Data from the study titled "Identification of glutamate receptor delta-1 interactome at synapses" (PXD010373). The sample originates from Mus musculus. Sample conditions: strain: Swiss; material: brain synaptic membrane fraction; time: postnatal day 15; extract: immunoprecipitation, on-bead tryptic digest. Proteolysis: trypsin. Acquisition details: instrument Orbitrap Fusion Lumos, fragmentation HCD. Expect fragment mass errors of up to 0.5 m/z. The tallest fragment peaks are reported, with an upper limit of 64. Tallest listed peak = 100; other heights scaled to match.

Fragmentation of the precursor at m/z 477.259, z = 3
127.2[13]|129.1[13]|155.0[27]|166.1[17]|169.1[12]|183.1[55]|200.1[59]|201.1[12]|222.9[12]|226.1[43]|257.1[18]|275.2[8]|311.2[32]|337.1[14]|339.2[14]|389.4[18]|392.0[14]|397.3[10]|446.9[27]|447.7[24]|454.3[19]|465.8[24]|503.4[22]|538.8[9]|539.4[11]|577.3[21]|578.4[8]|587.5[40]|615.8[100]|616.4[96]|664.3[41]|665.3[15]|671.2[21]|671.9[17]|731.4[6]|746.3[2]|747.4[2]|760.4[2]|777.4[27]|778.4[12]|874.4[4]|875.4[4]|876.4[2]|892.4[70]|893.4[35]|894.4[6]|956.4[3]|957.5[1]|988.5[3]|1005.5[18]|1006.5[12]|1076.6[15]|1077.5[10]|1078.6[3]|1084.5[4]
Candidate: AQGPAIDLSSSKQK (confidence 99%)
Modifications: none
Theoretical neutral mass: 1428.7573 Da
Share of listed intensity explained: 60%
Bond coverage: 9 of 13
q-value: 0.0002
From protein: Formin-like protein 2 (Fmnl2, A2APV2)
Protein's organism: Mus musculus
Residues whose order the peaks leave open: A1-Q2, S10-K12, Q13-K14
Peaks accounted for: 129.1 (y1-H2O or b3++), 183.1 (b2-NH3), 200.1 (b2), 257.1 (b3), 275.2 (y2), 337.1 (b4-NH3), 389.4 (y7++), 392.0 (y11+++), 446.9 (y8++), 503.4 (y9++), 538.8 (y10++), 577.3 (y5), 587.5 (y11++), 615.8 (y12++), 664.3 (y6), 665.3 (y6 iso1), 760.4 (y7-NH3), 777.4 (y7), 778.4 (y7 iso1), 874.4 (y8-H2O), 892.4 (y8), 893.4 (y8 iso1), 988.5 (y9-NH3), 1005.5 (y9), 1006.5 (y9 iso1), 1076.6 (y10), 1077.5 (y10 iso1)